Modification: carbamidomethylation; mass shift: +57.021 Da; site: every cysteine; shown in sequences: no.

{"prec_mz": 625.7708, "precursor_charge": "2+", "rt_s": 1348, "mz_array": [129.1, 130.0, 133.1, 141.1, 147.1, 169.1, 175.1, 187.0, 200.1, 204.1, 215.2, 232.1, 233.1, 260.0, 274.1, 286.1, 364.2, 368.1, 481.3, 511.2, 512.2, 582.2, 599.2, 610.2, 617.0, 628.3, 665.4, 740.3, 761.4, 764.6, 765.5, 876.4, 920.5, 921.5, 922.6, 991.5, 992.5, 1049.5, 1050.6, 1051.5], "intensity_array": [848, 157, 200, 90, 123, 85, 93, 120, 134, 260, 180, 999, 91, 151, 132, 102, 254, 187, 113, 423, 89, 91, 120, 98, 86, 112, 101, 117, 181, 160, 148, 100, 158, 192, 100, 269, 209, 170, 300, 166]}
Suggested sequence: CVDDHIFCGK
Chance of being right: 0.99
Mods: only the fixed ones
Molecular formula: C52H79N15O17S2
Monoisotopic mass: 1249.5220 Da
Mass error: +4.0 ppm
Observed mass: 1249.527 Da
Annotated peaks: {"y1": 147.1, "y2": 204.1, "y3": 364.2, "y4": 511.2, "y6": 761.4, "y7": 876.4, "y8": 991.5, "b2": 260.0, "b6": 740.3, "y1-H2O": 129.1, "y2-NH3": 187.0, "a1": 133.1, "a2": 232.1, "a5": 599.2, "p-H2O^2+": 617.0, "y4 M+1": 512.2, "y8 M+1": 992.5}

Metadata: Origin (species): Sus scrofa domesticus. Sample details: strain: Yorkshire; material: seminal plasma extracellular vesicles; extract: ultracentrifugation-isolated vesicles, urea lysis, FASP trypsin digest. Digested with trypsin. Instrument: Orbitrap Fusion; fragmentation: HCD. Fragment masses are of low resolution, good to about 0.5 m/z.